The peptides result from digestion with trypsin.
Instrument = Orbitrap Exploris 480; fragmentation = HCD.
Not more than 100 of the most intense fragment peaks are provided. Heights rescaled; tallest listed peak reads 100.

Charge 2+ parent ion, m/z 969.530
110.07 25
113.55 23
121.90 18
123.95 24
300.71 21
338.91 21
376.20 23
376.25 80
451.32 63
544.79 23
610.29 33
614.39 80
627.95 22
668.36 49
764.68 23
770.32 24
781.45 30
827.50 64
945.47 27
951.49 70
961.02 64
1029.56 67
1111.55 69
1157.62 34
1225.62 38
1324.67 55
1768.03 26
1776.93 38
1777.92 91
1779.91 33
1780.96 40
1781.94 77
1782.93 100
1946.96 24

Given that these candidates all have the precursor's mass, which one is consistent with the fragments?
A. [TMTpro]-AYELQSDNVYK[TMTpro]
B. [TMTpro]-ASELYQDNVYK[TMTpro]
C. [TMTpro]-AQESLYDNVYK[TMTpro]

A = [TMTpro]-AYELQSDNVYK[TMTpro]. Count of matched b and y ions: 11 for A, 7 for B and 7 for C.

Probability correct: 99%
Fragment matches:
b1 376.25
y1 451.32
y2 614.39
b3 668.36
b4 781.45
y4 827.50
parent-17^2+ 961.02
y6 1029.56
b7 1111.55
y7 1157.62
b8 1225.62
b9 1324.67